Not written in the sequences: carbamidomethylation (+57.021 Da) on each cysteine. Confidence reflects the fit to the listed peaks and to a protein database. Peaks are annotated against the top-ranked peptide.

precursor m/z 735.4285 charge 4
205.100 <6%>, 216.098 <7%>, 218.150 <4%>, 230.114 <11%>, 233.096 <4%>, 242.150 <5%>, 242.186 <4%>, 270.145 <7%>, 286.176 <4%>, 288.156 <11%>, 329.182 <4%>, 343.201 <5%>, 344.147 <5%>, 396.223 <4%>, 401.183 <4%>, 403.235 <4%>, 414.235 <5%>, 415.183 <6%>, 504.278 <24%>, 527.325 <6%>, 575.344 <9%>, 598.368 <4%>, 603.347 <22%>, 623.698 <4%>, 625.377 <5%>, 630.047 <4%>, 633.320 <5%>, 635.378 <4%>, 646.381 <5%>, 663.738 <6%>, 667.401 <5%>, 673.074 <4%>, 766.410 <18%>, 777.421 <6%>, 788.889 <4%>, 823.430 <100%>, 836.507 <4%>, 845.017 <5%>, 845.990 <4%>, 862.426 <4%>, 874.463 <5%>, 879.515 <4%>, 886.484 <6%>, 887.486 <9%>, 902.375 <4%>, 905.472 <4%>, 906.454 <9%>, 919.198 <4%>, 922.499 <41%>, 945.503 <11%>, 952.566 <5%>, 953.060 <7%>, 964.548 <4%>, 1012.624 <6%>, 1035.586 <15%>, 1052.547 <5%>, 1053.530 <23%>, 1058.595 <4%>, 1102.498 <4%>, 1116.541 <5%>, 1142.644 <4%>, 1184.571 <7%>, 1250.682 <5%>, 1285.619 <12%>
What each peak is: int(QS) = 216.098 | int(TQ) = 230.114 | int(QL) = 242.150 | int(LK) = 242.186 | b3 = 286.176 | int(LQS) = 329.182 | int(LTQ) = 343.201 | b4-H2O = 396.223 | y3 = 403.235 | b4 = 414.235 | y4 = 504.278 | b5 = 527.325 | b10²⁺ = 575.344 | y5 = 603.347 | b17³⁺ = 635.378 | b18³⁺ = 673.074 | y6 = 766.410 | y7 = 823.430 | b15-NH3²⁺ = 836.507 | b15²⁺ = 845.017 | y15²⁺ = 845.990 | b16-H2O²⁺ = 879.515 | y8-NH3 = 905.472 | y8 = 922.499 | b17²⁺ = 952.566 | b17²⁺ iso1 = 953.060 | b9 = 1012.624 | y9 = 1035.586 | y20²⁺ = 1142.644 | y11 = 1250.682
Plausible peptides: {"ALTQLKPFIHVAKLQSQLVGYVTVER": "99%"}
Calculated monoisotopic mass: 2937.6804 Da
Error: +1.5 ppm
Share of listed intensity explained: 62%
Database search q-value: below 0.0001
Protein match: Acetyltransferase, GNAT family (MXAN_6704, Q1CXQ2)
Precursor neutral mass: 2937.685 Da

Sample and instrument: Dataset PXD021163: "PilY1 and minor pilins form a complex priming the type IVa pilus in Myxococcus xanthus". Species of origin: Myxococcus xanthus DK 1622. Recorded for this sample: strain: DK1622 derivative. The enzyme used for digestion was trypsin. Acquisition instrument: Q Exactive.